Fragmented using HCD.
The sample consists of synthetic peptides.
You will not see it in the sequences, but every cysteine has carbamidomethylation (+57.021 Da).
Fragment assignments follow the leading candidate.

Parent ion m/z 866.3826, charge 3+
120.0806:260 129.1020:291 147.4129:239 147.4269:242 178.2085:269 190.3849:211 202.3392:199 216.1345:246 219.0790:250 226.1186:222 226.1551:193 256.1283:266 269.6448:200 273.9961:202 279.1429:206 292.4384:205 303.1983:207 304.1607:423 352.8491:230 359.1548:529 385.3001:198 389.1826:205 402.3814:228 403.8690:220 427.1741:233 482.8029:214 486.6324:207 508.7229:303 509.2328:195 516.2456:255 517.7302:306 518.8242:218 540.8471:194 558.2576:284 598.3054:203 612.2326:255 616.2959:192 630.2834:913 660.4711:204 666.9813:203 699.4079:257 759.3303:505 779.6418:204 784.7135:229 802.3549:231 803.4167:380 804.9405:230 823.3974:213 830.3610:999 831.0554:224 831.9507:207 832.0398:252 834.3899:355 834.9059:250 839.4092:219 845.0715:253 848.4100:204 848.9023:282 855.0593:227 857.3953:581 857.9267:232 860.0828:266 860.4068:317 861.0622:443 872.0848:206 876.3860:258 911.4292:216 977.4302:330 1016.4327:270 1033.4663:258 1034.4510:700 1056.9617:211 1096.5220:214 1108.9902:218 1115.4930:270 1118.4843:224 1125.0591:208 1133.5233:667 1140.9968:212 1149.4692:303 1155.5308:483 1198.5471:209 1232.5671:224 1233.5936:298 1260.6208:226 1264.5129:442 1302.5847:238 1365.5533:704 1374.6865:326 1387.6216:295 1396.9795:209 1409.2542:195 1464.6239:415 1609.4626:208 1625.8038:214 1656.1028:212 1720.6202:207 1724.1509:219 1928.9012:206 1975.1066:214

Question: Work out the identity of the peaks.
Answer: {"120.08": "immonium F", "304.16": "y2", "508.72": "b9-H2O++", "516.25": "y4", "517.73": "b9++", "558.26": "b10-H2O++", "630.28": "y6", "759.33": "y7", "802.35": "b15-NH3++", "830.36": "y8", "876.39": "b7", "977.43": "y9", "1016.43": "b9-H2O", "1034.45": "b9", "1115.49": "b10-H2O", "1133.52": "b10", "1149.47": "y11", "1232.57": "b11", "1264.51": "y12", "1365.55": "y13", "1464.62": "y14"}

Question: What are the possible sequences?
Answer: AVRCCTQASVVTDDGFAEGGPDER
Est. probability: 0.95